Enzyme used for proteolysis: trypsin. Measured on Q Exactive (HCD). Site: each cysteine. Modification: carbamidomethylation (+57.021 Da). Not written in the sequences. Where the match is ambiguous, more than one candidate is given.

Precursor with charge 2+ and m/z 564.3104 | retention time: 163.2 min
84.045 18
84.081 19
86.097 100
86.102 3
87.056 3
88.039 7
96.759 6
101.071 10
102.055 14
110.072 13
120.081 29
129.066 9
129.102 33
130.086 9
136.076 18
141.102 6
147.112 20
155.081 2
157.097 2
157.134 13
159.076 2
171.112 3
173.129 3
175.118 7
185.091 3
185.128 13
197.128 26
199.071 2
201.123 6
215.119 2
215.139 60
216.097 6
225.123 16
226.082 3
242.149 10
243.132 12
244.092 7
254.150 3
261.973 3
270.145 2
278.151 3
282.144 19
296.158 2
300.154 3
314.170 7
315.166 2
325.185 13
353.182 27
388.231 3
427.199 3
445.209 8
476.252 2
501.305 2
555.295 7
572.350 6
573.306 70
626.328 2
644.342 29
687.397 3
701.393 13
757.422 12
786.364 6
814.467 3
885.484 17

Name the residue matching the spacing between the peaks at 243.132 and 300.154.
Between the peaks lies a gap of 57.022, matching glycine (G), for which the residue mass is 57.021.

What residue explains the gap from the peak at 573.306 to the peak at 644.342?
Gap 71.036: alanine (A), residue mass 71.037.

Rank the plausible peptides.
EIGALAPPTMK 0.99

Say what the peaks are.
Imm-E-H2O = 84.05; Imm-K-NH3 = 84.08; Imm-L/I = 86.10; int. GA-CO = 101.07; a1+ = 102.06; int. GA = 129.07; y1-H2O+ = 129.10; y1-NH3+ = 130.09; y1+ = 147.11; int. AL-CO = 157.13; int. IG = 171.11; int. AL = 185.13; a2+ = 215.14; b2-H2O+ = 225.12; int. IGA = 242.15; b2+ = 243.13; y2+ = 278.15; b3-H2O+ = 282.14; int. PPT = 296.16; b3+ = 300.15; b4-H2O+ = 353.18; int. PPTM = 427.20; y4+ = 476.25; y5+ = 573.31; y6-H2O+ = 626.33; y6+ = 644.34; y7+ = 757.42; y9+ = 885.48